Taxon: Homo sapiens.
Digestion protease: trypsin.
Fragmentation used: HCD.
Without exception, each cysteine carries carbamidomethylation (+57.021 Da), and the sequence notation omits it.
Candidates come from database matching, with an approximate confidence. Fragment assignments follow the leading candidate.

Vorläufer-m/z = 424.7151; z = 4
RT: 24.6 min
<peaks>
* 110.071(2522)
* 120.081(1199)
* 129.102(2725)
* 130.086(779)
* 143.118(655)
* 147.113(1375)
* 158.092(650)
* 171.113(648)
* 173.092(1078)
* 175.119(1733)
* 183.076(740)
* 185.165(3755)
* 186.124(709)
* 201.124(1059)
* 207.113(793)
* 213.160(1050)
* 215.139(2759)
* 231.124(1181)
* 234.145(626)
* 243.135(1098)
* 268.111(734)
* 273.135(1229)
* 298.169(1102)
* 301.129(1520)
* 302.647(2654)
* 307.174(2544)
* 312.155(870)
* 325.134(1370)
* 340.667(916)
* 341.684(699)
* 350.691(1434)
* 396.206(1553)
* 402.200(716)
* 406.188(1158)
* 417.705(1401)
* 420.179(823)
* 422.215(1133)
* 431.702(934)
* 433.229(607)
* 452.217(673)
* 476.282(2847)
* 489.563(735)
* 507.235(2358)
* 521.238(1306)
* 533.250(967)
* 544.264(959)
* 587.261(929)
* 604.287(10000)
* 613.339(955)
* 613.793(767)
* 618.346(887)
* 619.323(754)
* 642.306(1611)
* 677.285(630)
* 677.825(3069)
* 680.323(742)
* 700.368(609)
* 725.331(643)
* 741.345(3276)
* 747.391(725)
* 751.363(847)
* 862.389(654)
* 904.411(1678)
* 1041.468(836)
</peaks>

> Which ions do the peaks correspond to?
175.119 [y1] | 406.188 [y3] | 507.235 [y4] | 604.287 [y5] | 302.647 [y5^2] | 741.345 [y6] | 904.411 [y7] | 1041.468 [y8] | 521.238 [y8^2] | 613.793 [y10^2] | 642.306 [y11^2] | 677.825 [y12^2] | 452.217 [y12^3] | 213.160 [b2] | 158.092 [y1-NH3] | 587.261 [y5-NH3] | 185.165 [a2] | 186.124 [internal GK] | 215.139 [internal LE-CO] | 243.135 [internal LE] | 273.135 [internal HY-CO] | 301.129 [internal HY] | 110.071 [imm(H)]

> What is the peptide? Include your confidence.
  VLEAGGKHYHPTCAR | 99%

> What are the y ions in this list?
y1, y3, y4, y5, y6, y7, y8, y10, y11 and y12.

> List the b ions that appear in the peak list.
b2.

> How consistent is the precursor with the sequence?
Expected m/z 424.7151; deviation +0.1 ppm.